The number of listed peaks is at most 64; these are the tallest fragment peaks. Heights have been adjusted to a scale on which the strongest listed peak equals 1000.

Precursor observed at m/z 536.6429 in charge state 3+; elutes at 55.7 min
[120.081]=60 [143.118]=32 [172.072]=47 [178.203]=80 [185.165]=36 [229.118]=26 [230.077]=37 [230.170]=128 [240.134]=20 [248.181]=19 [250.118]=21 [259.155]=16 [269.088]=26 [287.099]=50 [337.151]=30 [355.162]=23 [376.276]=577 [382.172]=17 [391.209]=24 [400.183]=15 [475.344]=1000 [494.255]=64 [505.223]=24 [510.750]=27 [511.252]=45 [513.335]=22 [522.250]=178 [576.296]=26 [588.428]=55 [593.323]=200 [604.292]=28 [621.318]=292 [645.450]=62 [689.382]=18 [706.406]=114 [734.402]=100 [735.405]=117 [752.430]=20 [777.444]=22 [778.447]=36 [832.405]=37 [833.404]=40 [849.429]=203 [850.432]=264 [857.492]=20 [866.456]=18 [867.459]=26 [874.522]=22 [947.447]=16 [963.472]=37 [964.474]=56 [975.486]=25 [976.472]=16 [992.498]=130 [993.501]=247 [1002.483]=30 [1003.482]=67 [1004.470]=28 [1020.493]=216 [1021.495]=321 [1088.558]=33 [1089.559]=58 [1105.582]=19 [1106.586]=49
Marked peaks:
120.081,imm. F
172.072,int. NG
229.118,int. ID
230.077,int. DN
230.170,intact tag
287.099,int. DNG
376.276,y1
391.209,b3
400.183,int. IDNG
475.344,y2
494.255,a4
505.223,b4-NH3
510.750,b9++
522.250,b4
588.428,y3
593.323,a5
604.292,b5-NH3
621.318,b5
645.450,y4
706.406,a6
734.402,b6
832.405,b7-NH3
849.429,b7
857.492,y6-NH3
874.522,y6
963.472,b8
992.498,a9
1002.483,b9-H2O
1020.493,b9
Best candidate: RFSMVIDNGIVK(+229.16) (prob. 0.99)
Mods: a TMT 6/10/11-plex tag on K12; Molecular formula: C69[13C]4H123N18[15N]O19S; Calculated mass: 1606.9068 Da; Precursor error: +0.1 ppm; Backbone bonds with an ion: 9 of 11; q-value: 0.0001; Organism: Mus musculus; Observed mass: 1606.907 Da; Residues whose order the peaks leave open: R1-S3

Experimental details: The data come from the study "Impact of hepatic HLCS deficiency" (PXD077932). Taxonomy: Mus musculus. Sample conditions: run type: fraction series; material: liver; genotype: Hlcs floxed; time: 24 h fasted; tmt mix: eGFP-injected control and iCre-injected Hlcs liver knockout; fraction: 4. Enzyme used for proteolysis: trypsin. Which instrument and fragmentation? Orbitrap Fusion Lumos and HCD.